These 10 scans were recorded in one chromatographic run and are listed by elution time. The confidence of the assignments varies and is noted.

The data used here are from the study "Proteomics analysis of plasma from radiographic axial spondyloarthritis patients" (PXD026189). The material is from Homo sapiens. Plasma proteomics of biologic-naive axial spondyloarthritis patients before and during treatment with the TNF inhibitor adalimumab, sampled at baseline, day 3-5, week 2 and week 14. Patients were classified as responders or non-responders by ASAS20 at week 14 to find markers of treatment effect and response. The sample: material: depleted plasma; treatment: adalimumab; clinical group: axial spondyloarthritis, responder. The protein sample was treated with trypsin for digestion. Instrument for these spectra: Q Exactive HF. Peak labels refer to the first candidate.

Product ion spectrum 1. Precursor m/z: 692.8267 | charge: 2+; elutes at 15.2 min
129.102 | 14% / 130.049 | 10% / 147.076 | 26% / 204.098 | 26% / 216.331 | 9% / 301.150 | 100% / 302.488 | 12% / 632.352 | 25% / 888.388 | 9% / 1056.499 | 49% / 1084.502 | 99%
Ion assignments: 301.150 -> y3 | 1084.502 -> b10 | 204.098 -> y2 | 147.076 -> y1 | 130.049 -> y1-NH3 | 888.388 -> b8
Leading candidate: SGQSEDRQPVPGQ
Match confidence: 90%
Elemental formula: C55H89N19O23
Theoretical neutral mass: 1383.6379 Da
Protein: Complement C3 (C3, P01024)
Location: 567-579
Species: Homo sapiens
Residues whose order the peaks leave open: S1-Q8, P9-V10

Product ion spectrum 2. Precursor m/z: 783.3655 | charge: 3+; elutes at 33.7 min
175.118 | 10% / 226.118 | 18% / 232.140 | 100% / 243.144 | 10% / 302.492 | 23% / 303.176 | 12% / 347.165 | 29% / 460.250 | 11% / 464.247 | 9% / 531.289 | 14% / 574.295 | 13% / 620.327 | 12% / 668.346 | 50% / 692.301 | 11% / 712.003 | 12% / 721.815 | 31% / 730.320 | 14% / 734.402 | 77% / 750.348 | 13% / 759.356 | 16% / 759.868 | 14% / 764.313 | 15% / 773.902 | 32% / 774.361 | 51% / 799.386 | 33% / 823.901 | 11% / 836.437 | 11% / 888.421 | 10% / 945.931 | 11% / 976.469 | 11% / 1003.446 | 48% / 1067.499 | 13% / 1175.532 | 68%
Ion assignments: 232.140 -> y2 | 668.346 -> y6 | 1003.446 -> y17++ | 799.386 -> y7 | 347.165 -> y3 | 531.289 -> y5 | 1067.499 -> y18++ | 712.003 -> y18+++ | 823.901 -> y14++ | 460.250 -> y4 | 945.931 -> y16++ | 888.421 -> y15++ | 243.144 -> int. NK | 175.118 -> y1 | 464.247 -> y8++
Leading candidate: VN[Deamidated]KDDEEFIESNKMHAIN[Deamidated]GR
Match confidence: 90%
Not ruled out: VNKDDEEFIESNKMHAIN[Deamidated]GR selected as M+1, 5%
Elemental formula: C98H154N28O37S
Theoretical neutral mass: 2347.0750 Da
Protein: Ceruloplasmin (CP, P00450)
Location: 945-964
Species: Homo sapiens
Residues whose order the peaks leave open: V1-N2, E7-N12

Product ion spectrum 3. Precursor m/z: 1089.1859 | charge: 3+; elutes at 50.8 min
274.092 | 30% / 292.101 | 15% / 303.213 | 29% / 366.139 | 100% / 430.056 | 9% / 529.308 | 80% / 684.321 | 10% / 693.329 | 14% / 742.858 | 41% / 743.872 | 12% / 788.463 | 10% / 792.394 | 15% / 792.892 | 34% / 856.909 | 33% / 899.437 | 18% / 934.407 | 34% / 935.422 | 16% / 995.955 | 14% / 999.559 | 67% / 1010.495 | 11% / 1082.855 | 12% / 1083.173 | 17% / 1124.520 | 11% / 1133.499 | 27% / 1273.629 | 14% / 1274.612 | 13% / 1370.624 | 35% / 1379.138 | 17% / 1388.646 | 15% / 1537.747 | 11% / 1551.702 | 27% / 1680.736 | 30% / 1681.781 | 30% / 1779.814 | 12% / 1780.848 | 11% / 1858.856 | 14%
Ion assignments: 999.559 -> y9 | 742.858 -> b12++ | 1370.624 -> y12-H2O | 792.892 -> b13++ isotope | 856.909 -> b14++ | 1680.736 -> y14 | 1551.702 -> y13 | 792.394 -> b13++ | 1388.646 -> y12 | 1858.856 -> b15-NH3 | 693.329 -> b11++ | 1273.629 -> y11 | 995.955 -> b16++ | 1779.814 -> y15 | 1082.855 -> parent-NH3+++ | 1124.520 -> b9-H2O | 788.463 -> y7 | 684.321 -> b11-H2O++
Leading candidate: EIRKEEYGHNEVVEYDC[Carbamidomethyl]NPNFIINGPK selected as M+2
Match confidence: 85%
Not ruled out: EIRKEEYGHNEVVEYDC[Carbamidomethyl]N[Deamidated]PNFIINGPK selected as M+1, 5%
Elemental formula: C143H215N39O47S
Theoretical neutral mass: 3262.5353 Da
Protein: Complement factor H-related protein 5 (CFHR5, Q9BXR6)
Location: 221-247
Species: Homo sapiens
Residues whose order the peaks leave open: E1-E11, C17-N18, P19-N20, F21-K27

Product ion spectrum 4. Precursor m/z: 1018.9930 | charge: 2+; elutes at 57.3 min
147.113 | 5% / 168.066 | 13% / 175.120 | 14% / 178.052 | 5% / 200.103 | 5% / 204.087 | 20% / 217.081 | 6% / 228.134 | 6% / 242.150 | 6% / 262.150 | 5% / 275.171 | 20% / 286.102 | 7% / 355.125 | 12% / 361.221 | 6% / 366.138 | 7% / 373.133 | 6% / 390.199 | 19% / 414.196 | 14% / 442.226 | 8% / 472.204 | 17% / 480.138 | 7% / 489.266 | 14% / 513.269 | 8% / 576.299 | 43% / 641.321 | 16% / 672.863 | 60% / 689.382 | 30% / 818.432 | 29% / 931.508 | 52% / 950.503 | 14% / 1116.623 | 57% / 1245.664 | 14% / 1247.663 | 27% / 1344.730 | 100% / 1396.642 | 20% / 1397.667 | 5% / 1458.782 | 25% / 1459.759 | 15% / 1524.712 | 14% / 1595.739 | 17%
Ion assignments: 1116.623 -> y11 | 931.508 -> y9 | 576.299 -> y6 | 689.382 -> y7 | 818.432 -> y8 | 275.171 -> y3 | 1396.642 -> y13 | 390.199 -> y4 | 1595.739 -> y16 | 641.321 -> b7 | 1245.664 -> y12 | 1524.712 -> y15 | 414.196 -> int. DVQA | 489.266 -> y5 | 513.269 -> b5 | 442.226 -> b4 | 228.134 -> int. VQ | 147.113 -> y1 | 200.103 -> int. QA
Leading candidate: VDVQAGAC[Trioxidation]EGKLELSVDGAK
Match confidence: 90%
Elemental formula: C83H141N23O34S
Theoretical neutral mass: 2035.9732 Da
Residues whose order the peaks leave open: V1-Q4, G6-A7, G10-K11, G18-A19

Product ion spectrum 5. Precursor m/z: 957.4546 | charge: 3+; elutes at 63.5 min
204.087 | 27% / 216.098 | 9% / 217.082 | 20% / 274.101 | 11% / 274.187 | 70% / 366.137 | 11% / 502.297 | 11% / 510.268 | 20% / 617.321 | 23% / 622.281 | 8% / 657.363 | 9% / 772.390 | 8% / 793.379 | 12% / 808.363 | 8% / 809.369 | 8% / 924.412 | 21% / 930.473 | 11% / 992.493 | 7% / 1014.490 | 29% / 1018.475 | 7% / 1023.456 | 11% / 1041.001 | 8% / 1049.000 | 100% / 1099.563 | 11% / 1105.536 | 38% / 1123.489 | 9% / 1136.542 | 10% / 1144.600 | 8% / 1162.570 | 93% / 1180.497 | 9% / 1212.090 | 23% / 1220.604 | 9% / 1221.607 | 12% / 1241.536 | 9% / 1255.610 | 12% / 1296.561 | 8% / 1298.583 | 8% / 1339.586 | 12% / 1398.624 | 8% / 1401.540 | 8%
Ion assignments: 1049.000 -> y18++ | 1162.570 -> y20++ | 1105.536 -> y19++ | 1014.490 -> y17++ | 1212.090 -> y21++ | 217.082 -> b2 | 1255.610 -> y22++ | 274.101 -> b3 | 992.493 -> y8
Leading candidate: SEGSSVNLS[Dehydrated]PPLEQC[Carbamidomethyl]VPDRGQQYQGR
Match confidence: 40%

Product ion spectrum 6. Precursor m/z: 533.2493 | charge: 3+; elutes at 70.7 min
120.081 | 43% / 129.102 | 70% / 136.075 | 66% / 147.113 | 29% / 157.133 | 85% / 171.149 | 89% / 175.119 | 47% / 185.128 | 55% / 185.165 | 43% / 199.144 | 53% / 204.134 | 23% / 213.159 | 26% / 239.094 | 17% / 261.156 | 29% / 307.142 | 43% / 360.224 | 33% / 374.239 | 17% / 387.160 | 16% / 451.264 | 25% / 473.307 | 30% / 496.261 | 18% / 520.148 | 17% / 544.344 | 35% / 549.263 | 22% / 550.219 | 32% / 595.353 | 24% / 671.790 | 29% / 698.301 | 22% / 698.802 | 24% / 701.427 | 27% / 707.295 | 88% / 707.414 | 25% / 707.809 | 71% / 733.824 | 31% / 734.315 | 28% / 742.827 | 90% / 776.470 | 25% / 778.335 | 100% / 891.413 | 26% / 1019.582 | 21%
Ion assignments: 742.827 -> y13++ | 157.133 -> a2 | 136.075 -> immonium Y | 185.128 -> b2 | 175.119 -> y1 | 120.081 -> immonium F | 733.824 -> y13-H2O++ | 671.790 -> y11++ | 734.315 -> y13-NH3++ | 451.264 -> y3 | 698.802 -> y12-NH3++ | 698.301 -> y12-H2O++
Leading candidate: LAAAVSNFGYDLYR + a calcium ion in place of two protons (+37.947 Da) (site open)
Match confidence: 30%

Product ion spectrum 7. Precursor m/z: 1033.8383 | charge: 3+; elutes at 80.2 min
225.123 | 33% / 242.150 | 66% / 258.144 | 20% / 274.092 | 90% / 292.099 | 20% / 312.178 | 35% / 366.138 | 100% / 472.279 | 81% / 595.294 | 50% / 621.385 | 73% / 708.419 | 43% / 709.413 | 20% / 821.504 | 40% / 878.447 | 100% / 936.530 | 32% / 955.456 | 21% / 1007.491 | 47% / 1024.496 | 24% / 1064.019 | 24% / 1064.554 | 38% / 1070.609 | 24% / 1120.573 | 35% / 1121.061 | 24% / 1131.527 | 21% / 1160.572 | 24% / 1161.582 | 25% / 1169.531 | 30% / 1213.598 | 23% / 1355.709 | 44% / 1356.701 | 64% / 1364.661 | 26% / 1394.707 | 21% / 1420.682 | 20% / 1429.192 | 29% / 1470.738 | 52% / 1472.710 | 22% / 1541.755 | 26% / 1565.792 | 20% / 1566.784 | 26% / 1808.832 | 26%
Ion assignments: 621.385 -> y5 | 242.150 -> b2 | 1356.701 -> y12 isotope | 1470.738 -> y13 | 1007.491 -> y18++ | 1355.709 -> y12 | 708.419 -> y6 | 821.504 -> y7 | 312.178 -> y2 | 1120.573 -> y20++ | 225.123 -> b2-NH3 | 936.530 -> y8 | 1429.192 -> y25++ | 1364.661 -> y24++ | 1541.755 -> y14 | 1064.019 -> y19++ | 1213.598 -> y21++ | 955.456 -> b8-NH3 | 1420.682 -> y25-NH3++
Leading candidate: LQETSNWLLSQ[Deamidated]QQADGSFQDLSPVIHR selected as M+1
Match confidence: 25%
Not ruled out: LQETSN[Deamidated]WLLSQQ[Deamidated]QADGSFQDLSPVIHR, 20%; LQETSN[Deamidated]WLLSQ[Deamidated]QQADGSFQDLSPVIHR, 20%; LQETSN[Deamidated]WLLSQQQ[Deamidated]ADGSFQDLSPVIHR, 20%
Protein: Complement C4-B (C4B, P0C0L5)
Location: 1100-1126
Species: Homo sapiens

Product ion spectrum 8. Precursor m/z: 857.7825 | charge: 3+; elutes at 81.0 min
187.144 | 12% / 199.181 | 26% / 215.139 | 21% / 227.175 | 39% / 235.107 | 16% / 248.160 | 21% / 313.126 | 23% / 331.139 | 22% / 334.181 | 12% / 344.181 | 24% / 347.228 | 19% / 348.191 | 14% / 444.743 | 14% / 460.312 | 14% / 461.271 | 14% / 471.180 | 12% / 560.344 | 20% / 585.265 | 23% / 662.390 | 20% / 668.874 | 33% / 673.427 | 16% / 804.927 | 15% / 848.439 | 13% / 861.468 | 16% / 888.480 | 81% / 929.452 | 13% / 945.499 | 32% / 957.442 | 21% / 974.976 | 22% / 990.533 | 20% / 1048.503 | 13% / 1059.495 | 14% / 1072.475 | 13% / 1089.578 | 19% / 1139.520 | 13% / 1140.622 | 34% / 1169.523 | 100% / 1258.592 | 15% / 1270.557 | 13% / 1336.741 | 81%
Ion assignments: 1336.741 -> y13 | 1140.622 -> y11 | 668.874 -> y13++ | 313.126 -> b3-H2O | 331.139 -> b3 | 248.160 -> y2 | 990.533 -> y20++ | 347.228 -> y3 | 460.312 -> y4
Leading candidate: GSWFLTGVLGSQ[Deamidated]PVGGQAHMVLVTK selected as M+1
Match confidence: 80%

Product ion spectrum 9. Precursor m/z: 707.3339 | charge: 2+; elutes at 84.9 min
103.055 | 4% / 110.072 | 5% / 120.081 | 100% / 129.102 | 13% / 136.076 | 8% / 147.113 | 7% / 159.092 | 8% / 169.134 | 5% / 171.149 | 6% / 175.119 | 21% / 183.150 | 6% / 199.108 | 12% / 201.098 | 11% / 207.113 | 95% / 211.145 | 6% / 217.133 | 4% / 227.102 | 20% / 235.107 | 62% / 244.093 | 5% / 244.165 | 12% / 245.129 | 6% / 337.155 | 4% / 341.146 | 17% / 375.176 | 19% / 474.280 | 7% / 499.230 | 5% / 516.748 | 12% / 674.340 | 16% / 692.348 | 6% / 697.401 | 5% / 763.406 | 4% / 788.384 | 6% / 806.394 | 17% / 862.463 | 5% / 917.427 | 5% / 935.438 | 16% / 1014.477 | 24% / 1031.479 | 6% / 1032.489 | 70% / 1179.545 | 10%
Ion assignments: 120.081 -> immonium F | 207.113 -> a2 | 1032.489 -> y7 | 235.107 -> b2 | 1014.477 -> y7-H2O | 175.119 -> y1 | 227.102 -> int. PE | 341.146 -> int. PEN | 806.394 -> y5 | 674.340 -> y4-H2O | 935.438 -> y6 | 516.748 -> y7++ | 199.108 -> int. PE-CO | 159.092 -> immonium W | 474.280 -> y3 | 692.348 -> y4 | 245.129 -> int. FP | 917.427 -> y6-H2O | 244.093 -> int. EN | 217.133 -> int. FP-CO
Leading candidate: SFFPENW[Dioxidation]LWR
Match confidence: 80%
Not ruled out: SFFPENWLW[Dioxidation]R, 5%

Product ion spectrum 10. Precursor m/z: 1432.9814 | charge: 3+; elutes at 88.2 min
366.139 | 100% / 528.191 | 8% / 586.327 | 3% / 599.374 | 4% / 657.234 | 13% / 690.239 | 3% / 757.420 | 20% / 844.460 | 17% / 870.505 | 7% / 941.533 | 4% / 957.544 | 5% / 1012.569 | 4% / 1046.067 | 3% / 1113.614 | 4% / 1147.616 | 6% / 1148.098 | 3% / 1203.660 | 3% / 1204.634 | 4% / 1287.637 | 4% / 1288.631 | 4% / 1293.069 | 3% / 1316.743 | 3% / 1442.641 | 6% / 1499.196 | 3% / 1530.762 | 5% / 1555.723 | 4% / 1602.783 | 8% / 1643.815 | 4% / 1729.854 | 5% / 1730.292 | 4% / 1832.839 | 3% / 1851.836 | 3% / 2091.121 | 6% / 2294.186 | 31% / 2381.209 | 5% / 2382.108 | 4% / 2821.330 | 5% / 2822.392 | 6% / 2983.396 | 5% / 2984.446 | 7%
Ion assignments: 844.460 -> y7 | 1442.641 -> y24++ | 1530.762 -> y13 | 957.544 -> y8 | 1555.723 -> y26++ | 1730.292 -> y29++ | 1499.196 -> y25++ | 1293.069 -> y21++ | 1851.836 -> y31++
Leading candidate: AVYTC[Carbamidomethyl]NEGYQ[Deamidated]LLGEIN[Deamidated]YREC[Carbamidomethyl]DTDGWTNDIPIC[Carbamidomethyl]EVVK
Match confidence: 45%
Not ruled out: AVYTC[Carbamidomethyl]NEGYQLLGEIN[Deamidated]YREC[Carbamidomethyl]DTDGWTNDIPIC[Carbamidomethyl]EVVK selected as M+1, 30%; AVYTC[Carbamidomethyl]NEGYQ[Deamidated]LLGEINYREC[Carbamidomethyl]DTDGWTN[Deamidated]DIPIC[Carbamidomethyl]EVVK, 10%
Protein: Complement factor H (CFH, P08603)
Location: 110-145
Species: Homo sapiens